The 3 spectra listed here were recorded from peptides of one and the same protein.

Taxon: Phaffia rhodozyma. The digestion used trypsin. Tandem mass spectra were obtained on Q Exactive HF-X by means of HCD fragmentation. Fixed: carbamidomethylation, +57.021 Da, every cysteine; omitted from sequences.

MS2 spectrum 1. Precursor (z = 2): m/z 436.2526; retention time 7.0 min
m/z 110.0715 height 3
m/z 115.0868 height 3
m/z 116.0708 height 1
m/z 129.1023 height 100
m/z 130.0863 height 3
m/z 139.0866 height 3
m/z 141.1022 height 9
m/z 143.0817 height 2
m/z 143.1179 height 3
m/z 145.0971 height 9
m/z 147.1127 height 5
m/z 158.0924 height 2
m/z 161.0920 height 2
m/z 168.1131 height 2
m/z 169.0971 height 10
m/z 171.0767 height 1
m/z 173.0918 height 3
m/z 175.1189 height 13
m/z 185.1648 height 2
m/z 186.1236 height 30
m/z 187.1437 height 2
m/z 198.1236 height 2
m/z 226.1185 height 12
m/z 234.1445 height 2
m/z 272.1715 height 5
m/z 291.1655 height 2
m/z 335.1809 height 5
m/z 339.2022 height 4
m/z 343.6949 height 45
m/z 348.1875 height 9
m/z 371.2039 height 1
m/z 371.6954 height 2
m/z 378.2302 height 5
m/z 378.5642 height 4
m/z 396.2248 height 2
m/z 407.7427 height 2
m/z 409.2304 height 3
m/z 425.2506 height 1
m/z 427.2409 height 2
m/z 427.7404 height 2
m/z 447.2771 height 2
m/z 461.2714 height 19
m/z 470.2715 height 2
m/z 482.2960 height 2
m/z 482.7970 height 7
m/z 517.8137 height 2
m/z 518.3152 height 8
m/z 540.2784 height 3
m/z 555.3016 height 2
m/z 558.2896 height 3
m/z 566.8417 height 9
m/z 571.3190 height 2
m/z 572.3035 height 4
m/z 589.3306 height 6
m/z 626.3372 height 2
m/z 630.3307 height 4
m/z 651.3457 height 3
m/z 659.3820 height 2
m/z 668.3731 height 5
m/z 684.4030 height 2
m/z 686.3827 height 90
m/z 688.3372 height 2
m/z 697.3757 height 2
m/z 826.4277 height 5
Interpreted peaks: y1+ +K 147.1127, y2+ +S 234.1445, y3+ +G 291.1655, y4+ +G 348.1875, y5+ +L 461.2714, y6+ +Q 589.3306, y7+ +P 686.3827, y7++ 343.6949, y8++ +K 407.7427, b2+ +GK 186.1236, y1-H2O+ 129.1023, y1-NH3+ 130.0863, y6-H2O+ 571.3190, y6-NH3+ 572.3035, y7-H2O+ 668.3731, y7-NH3++ 335.1809, b2-H2O+ 168.1131, b2-NH3+ 169.0971, precursor-NH3++ 427.7404, PQ-CO internal 198.1236, PQ internal 226.1185, PQL internal 339.2022, PQLG internal 396.2248, PQLGGS internal 540.2784
Possible sequences:
- GKPQLGGSK	99%

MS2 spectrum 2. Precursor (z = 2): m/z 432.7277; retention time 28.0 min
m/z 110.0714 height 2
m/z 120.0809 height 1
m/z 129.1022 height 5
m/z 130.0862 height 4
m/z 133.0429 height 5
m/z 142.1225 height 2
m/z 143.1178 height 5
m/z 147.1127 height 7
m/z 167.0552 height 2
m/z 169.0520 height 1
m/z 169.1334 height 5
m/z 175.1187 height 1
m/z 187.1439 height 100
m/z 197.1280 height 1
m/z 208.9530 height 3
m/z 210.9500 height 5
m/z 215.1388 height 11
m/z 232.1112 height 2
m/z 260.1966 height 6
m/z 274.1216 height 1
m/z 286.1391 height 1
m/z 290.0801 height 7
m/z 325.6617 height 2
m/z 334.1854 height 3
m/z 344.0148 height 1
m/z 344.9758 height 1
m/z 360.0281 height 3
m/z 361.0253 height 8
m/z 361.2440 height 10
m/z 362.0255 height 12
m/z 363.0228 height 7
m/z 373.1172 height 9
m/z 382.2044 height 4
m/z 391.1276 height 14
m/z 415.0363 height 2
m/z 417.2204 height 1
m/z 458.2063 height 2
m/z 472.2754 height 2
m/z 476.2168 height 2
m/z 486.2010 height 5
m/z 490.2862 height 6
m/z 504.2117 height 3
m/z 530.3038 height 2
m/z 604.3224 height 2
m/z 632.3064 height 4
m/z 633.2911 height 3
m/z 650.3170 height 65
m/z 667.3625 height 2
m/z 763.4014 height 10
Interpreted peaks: y1+ +K 147.1127, y2+ +L 260.1966, y3+ +T 361.2440, y4+ +E 490.2862, y5+ +C 650.3170, y5++ 325.6617, y6+ +L 763.4014, y6++ 382.2044, b2+ +TL 215.1388, b4+ +CE 504.2117, y1-H2O+ 129.1022, y1-NH3+ 130.0862, y4-H2O+ 472.2754, y5-H2O+ 632.3064, y5-NH3+ 633.2911, b2-H2O+ 197.1280, b4-H2O+ 486.2010, a2+ 187.1439, a4+ 476.2168, LC internal 274.1216, CE internal 290.0801, CET-H2O internal 373.1172, CET internal 391.1276, Imm-C(cam) 133.0429
Possible sequences:
- TLCETLK	99%

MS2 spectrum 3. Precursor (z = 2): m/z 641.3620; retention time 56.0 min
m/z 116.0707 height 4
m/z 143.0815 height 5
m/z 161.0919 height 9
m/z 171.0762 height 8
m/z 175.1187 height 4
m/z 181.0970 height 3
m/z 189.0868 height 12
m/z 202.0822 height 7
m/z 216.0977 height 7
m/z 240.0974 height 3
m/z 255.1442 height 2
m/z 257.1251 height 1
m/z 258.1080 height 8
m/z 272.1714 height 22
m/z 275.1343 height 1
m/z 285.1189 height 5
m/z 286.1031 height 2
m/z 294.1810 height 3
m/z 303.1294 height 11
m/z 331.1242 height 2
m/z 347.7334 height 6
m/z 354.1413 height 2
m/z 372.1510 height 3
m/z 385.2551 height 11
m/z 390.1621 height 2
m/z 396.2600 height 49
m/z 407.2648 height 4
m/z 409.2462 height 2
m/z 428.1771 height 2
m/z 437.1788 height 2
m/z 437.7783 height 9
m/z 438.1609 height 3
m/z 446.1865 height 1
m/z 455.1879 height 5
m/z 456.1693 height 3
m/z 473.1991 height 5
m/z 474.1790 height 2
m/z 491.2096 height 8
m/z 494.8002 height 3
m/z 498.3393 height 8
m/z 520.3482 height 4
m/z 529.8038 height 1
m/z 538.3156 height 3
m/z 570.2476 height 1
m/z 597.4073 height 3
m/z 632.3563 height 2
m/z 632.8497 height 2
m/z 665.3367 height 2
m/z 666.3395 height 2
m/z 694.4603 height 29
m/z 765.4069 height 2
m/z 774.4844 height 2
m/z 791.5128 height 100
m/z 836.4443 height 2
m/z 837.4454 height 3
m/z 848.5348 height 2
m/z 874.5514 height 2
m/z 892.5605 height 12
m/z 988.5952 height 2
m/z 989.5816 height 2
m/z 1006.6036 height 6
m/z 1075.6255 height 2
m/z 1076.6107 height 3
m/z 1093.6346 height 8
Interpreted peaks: y1+ +R 175.1187, y2+ +P 272.1714, y3+ +I 385.2551, y4+ +I 498.3393, y5+ +V 597.4073, y6+ +P 694.4603, y6++ 347.7334, y7+ +P 791.5128, y7++ 396.2600, y8+ +T 892.5605, y9+ +N 1006.6036, y10+ +S 1093.6346, b2+ +ST 189.0868, b4+ +SN 390.1621, b5+ +T 491.2096, y2-NH3+ 255.1442, y7-NH3+ 774.4844, y8-H2O+ 874.5514, y8-H2O++ 437.7783, y9-H2O+ 988.5952, y9-NH3+ 989.5816, y9-H2O++ 494.8002, y10-H2O+ 1075.6255, y10-NH3+ 1076.6107, y10-H2O++ 538.3156, b2-H2O+ 171.0762, b3-H2O+ 258.1080, b4-H2O+ 372.1510, b5-H2O+ 473.1991, b5-NH3+ 474.1790, b6-H2O+ 570.2476, a2+ 161.0919, precursor-H2O++ 632.3563, precursor-NH3++ 632.8497, SN internal 202.0822, NT internal 216.0977, TSN-H2O internal 285.1189, PPV internal 294.1810, TSN internal 303.1294, PPVI internal 407.2648, PPVII internal 520.3482
Possible sequences:
- STSNTPPVIIPR	99%

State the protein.
Eukaryotic translation initiation factor 3 30 kDa subunit (A0A0F7SL80).

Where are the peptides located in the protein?
STSNTPPVIIPR (22-33), TLCETLK (184-190), GKPQLGGSK (226-234).

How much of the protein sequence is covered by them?
11% coverage, from 28 of 257 residues.